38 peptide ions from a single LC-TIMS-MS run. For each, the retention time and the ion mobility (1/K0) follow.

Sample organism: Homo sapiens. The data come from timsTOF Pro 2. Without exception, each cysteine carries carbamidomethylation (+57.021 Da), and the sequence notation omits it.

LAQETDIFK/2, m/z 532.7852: 54.1 min, 1/K0 0.895
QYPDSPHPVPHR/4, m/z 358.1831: 26.3 min, 1/K0 0.737
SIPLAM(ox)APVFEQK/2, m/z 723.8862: 69.5 min, 1/K0 1.011
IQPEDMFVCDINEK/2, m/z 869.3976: 73.2 min, 1/K0 1.105
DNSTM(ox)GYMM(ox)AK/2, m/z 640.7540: 34.8 min, 1/K0 0.956
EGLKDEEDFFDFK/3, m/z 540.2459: 74.1 min, 1/K0 0.847
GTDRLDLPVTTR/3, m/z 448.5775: 50.9 min, 1/K0 0.805
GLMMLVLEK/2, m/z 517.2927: 78.5 min, 1/K0 0.876
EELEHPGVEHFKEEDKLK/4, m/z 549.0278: 39.3 min, 1/K0 0.871
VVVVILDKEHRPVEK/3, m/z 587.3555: 41.7 min, 1/K0 0.896
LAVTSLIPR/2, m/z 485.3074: 70.7 min, 1/K0 0.860
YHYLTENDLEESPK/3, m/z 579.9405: 50.5 min, 1/K0 0.866
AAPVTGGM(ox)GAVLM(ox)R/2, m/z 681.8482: 41.7 min, 1/K0 0.989
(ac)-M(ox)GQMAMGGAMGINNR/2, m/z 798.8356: 43.0 min, 1/K0 1.053
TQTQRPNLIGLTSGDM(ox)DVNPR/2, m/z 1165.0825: 57.5 min, 1/K0 1.246
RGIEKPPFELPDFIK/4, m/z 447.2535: 76.8 min, 1/K0 0.827
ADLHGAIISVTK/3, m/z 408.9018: 52.2 min, 1/K0 0.741
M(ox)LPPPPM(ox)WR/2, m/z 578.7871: 56.5 min, 1/K0 0.907
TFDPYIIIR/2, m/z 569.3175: 77.6 min, 1/K0 0.910
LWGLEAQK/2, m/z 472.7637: 56.5 min, 1/K0 0.850
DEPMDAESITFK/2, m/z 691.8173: 63.6 min, 1/K0 0.988
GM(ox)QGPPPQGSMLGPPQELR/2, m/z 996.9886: 60.3 min, 1/K0 1.172
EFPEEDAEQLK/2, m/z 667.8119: 54.0 min, 1/K0 0.993
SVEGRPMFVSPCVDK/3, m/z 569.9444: 52.7 min, 1/K0 0.864
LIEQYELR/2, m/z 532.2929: 53.3 min, 1/K0 0.909
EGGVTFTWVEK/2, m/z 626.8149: 66.9 min, 1/K0 0.945
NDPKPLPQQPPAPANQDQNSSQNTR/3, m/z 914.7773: 37.6 min, 1/K0 1.000
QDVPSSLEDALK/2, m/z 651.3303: 65.4 min, 1/K0 0.958
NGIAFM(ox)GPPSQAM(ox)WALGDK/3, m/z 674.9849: 75.0 min, 1/K0 0.871
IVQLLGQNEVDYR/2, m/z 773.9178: 65.5 min, 1/K0 1.078
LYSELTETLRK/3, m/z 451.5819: 53.8 min, 1/K0 0.790
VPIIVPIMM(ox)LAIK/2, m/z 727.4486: 101.3 min, 1/K0 1.017
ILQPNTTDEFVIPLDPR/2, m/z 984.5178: 86.6 min, 1/K0 1.215
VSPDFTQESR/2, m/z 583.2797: 37.8 min, 1/K0 0.924
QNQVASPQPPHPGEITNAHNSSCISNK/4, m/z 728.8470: 42.0 min, 1/K0 0.986
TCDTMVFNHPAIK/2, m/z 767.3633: 50.9 min, 1/K0 1.060
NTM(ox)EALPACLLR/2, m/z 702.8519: 65.6 min, 1/K0 0.977
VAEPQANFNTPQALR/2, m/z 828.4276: 57.7 min, 1/K0 1.076